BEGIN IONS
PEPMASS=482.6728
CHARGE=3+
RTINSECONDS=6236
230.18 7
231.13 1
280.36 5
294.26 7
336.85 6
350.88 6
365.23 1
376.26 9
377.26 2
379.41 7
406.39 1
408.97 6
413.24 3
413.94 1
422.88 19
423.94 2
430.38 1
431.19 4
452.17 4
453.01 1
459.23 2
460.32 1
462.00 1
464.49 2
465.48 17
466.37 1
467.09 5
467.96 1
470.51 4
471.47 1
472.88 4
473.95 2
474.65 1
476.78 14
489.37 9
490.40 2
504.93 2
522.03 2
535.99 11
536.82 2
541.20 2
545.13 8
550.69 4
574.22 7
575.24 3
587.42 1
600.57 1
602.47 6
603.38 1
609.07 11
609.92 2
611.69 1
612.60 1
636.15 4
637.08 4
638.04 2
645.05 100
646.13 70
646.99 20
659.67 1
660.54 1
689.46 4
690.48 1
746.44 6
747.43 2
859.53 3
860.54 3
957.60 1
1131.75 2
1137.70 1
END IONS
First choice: [TMT6plex]-K[TMT6plex]LGSLLK[TMT6plex]
ID confidence: 99%
Mods: a TMT 6/10/11-plex tag on the N-terminus, a TMT 6/10/11-plex tag on K1 and a TMT 6/10/11-plex tag on K7; Monoisotopic mass: 1444.9950 Da; Error: +1.1 ppm; Share of listed intensity explained: 25%; Bonds covered: 6 of 6; Source protein: Tumor necrosis factor receptor superfamily member 3 (LTBR, P36941); Location: 257-263; Neutral mass: 1444.997 Da
Fragment matches: b1^2 = 294.26, b2^2 = 350.88, y1 = 376.26, y1 M+1 = 377.26, b3^2 = 379.41, b4^2 = 422.88, b5-H2O^2 = 470.51, precursor-H2O^3 = 476.78, y2 = 489.37, y2 M+1 = 490.40, b6^2 = 535.99, y3 = 602.47, y3 M+1 = 603.38, y4 = 689.46, y4 M+1 = 690.48, y5 = 746.44, y5 M+1 = 747.43, y6 = 859.53

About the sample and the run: Derived from Homo sapiens. Digestion protease: trypsin. Fragmentation used: CID. Fragment m/z values are accurate only to about 0.5.